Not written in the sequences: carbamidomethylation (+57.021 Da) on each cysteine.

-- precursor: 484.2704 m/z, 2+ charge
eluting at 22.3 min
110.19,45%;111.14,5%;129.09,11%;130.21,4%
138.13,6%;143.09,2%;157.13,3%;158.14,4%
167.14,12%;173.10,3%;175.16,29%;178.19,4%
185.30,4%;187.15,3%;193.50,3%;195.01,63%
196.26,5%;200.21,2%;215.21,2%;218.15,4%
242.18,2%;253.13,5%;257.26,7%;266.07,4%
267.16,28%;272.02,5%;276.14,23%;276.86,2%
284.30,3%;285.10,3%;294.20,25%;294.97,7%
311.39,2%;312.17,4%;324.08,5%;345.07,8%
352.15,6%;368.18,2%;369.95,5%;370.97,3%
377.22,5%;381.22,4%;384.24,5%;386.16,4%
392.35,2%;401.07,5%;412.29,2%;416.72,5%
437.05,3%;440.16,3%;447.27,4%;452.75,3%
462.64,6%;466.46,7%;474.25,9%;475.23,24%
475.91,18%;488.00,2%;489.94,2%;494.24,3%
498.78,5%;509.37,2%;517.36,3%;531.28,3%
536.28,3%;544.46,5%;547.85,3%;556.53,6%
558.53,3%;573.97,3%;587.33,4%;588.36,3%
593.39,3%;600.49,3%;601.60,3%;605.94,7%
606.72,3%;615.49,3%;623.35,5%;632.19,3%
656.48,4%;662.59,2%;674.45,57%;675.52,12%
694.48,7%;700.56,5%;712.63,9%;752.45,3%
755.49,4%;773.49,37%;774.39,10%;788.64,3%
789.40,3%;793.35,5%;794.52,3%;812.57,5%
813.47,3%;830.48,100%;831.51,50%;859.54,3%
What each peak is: 175.16 is y1+ +R, 345.07 is y3+ +AV, 474.25 is y4+ +E, 674.45 is y6+ +SL, 773.49 is y7+ +V, 830.48 is y8+ +G, 195.01 is b2+ +HG, 294.20 is b3+ +V, 381.22 is b4+ +S, 494.24 is b5+ +L, 623.35 is b6+ +E, 694.48 is b7+ +A, 157.13 is y1-H2O+, 158.14 is y1-NH3+, 755.49 is y7-H2O+, 276.14 is b3-H2O+, 167.14 is a2+, 475.23 is precursor-H2O++, 675.52 is y6+ isotope, 774.39 is y7+ isotope, 831.51 is y8+ isotope
First choice: HGVSLEAVR
P(correct): 0.99
Could also be: n/a
PTMs: none
Molecular formula: C41H70N14O13
Calculated monoisotopic mass: 966.5247 Da
Mass error: +1.6 ppm
Matched intensity: 56%
Bonds covered: 8 of 8
Order not shown by the fragments: none

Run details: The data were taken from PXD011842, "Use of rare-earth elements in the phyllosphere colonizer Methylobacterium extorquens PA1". In terms of species, the sample is from Methylorubrum extorquens PA1. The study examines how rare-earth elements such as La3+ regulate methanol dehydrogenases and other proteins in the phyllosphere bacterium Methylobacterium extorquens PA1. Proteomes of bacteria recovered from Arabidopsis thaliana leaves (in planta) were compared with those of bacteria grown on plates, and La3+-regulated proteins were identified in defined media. Experimental condition: strain: PA1; material: bacterial cells. Peptides were produced with trypsin as the protease. Fragmentation was carried out by HCD, with Orbitrap Fusion as the instrument. Fragments were measured at unit resolution, so match them within 0.5 m/z.